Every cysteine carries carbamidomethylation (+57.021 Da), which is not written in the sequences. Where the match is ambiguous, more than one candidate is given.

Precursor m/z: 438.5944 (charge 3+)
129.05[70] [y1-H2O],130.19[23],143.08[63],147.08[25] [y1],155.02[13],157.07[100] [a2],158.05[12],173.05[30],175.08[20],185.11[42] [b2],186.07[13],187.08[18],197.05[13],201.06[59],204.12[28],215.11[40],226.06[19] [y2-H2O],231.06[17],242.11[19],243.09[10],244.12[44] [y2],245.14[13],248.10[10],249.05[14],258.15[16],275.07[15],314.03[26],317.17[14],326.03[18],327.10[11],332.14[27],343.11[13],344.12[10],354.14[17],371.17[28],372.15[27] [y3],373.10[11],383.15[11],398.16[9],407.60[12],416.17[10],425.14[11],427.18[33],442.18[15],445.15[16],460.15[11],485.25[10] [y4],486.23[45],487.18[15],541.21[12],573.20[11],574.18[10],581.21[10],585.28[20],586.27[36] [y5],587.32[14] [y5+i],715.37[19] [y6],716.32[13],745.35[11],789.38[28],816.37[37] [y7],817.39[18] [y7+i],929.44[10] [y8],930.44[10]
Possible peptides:
- ALAEITETLKPK | almost certain, 99%
Monoisotopic mass: 1312.7602 Da
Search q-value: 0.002
Source protein: Methionine synthase (Tery_1073, Q116Y2)
Measured neutral mass: 1312.761 Da
Order taken from the database: A1-L2, A3-E4

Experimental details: Sample source (organism): Trichodesmium erythraeum IMS101. The sample: strain: IMS101. Proteolytic enzyme: trypsin. Measurements were performed with Orbitrap Fusion as the instrument. The fragment scans are low resolution (about ±0.5 m/z).